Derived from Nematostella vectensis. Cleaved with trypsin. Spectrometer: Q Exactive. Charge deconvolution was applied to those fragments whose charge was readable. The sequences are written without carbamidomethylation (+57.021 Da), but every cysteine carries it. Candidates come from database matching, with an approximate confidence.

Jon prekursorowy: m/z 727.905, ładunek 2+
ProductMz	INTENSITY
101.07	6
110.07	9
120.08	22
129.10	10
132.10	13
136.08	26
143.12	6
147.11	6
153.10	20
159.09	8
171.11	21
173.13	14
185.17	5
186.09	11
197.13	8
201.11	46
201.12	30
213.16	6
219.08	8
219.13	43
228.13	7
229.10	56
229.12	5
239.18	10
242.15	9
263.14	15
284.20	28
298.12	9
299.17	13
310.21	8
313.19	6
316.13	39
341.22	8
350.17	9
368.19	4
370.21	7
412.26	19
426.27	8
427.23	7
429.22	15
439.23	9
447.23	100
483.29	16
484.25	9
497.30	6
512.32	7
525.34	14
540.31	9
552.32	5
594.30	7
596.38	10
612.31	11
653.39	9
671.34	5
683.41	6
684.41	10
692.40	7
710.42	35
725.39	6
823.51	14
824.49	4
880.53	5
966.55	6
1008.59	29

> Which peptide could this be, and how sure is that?
VAILGAAGGIGQPMSL, secure

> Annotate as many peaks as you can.
132.10: y_1, 219.13: y_2, 350.17: y_3, 447.23: y_4, 171.11: b_2, 284.20: b_3, 525.34: b_6, 596.38: b_7, 653.39: b_8, 710.42: b_9, 880.53: b_11, 1008.59: b_12, 201.12: y_2-18, 429.22: y_4-18, 153.10: b_2-18, 692.40: b_9-18, 143.12: a_2, 186.09: int. GQ, 201.11: int. PM-28, 219.08: int. MS, 228.13: int. GGI, 229.10: int. PM, 242.15: int. LGA, 298.12: int. PMS-18, 299.17: int. IGQ, 313.19: int. LGAA, 316.13: int. PMS, 101.07: imm Q